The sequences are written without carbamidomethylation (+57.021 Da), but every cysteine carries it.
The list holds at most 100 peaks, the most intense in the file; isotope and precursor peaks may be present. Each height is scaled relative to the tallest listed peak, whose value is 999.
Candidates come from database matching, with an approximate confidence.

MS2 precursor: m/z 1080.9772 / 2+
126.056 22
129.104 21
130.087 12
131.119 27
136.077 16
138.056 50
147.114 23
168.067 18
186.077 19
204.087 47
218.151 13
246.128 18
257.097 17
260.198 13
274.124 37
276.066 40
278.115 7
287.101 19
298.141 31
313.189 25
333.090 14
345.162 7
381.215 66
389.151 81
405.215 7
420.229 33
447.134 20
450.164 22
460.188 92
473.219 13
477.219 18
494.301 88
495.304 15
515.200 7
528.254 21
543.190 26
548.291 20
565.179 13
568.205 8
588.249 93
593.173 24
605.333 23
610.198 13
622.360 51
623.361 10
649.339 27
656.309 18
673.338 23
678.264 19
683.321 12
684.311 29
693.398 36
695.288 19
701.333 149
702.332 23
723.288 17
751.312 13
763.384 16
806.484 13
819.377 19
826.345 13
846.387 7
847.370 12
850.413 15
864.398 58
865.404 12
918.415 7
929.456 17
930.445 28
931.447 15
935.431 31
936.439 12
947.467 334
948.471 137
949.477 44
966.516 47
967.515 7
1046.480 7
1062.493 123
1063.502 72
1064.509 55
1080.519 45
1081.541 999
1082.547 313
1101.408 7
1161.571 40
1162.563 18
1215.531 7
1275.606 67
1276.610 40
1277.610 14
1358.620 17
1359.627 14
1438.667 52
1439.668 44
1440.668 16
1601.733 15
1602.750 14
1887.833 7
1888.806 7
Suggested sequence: ICN(deam)GNYYNVDPSNTQCLK (confidence 0.99)
Formula: C90H137N25O33S2
Monoisotopic mass: 2159.9252 Da
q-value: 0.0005
Measured neutral mass: 2159.940 Da
Order taken from the database: I1-C2, G4-N5
Explained peaks: y1-H2O (129.104), y1-NH3 (130.087), imm. Y (136.077), y1 (147.114), a2 (246.128), y2 (260.198), b2 (274.124), int(N(deam)GN) (287.101), int(CN(deam)G) (333.090), b3 (389.151), y3 (420.229), int(CN(deam)GN) (447.134), int(N(deam)GNY) (450.164), b5-NH3 (543.190), y4 (548.291), y5 (649.339), a6 (695.288), b6 (723.288), y6 (763.384), y7 (850.413), y8-H2O (929.456), y8-NH3 (930.445), y8-NH3 isotope (931.447), y8 (947.467), y8 isotope (948.471), y8 2nd isotope (949.477), y9 (1062.493), y9 isotope (1063.502), y9 2nd isotope (1064.509), y10 (1161.571), y11 (1275.606), y11 isotope (1276.610), y11 2nd isotope (1277.610), y12 (1438.667), y12 isotope (1439.668), y12 2nd isotope (1440.668), y13 (1601.733), y13 isotope (1602.750), y16 (1887.833)

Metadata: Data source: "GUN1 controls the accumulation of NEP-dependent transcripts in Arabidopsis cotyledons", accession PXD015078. The sample derives from Arabidopsis thaliana. Protease: trypsin. These spectra were measured on Q Exactive.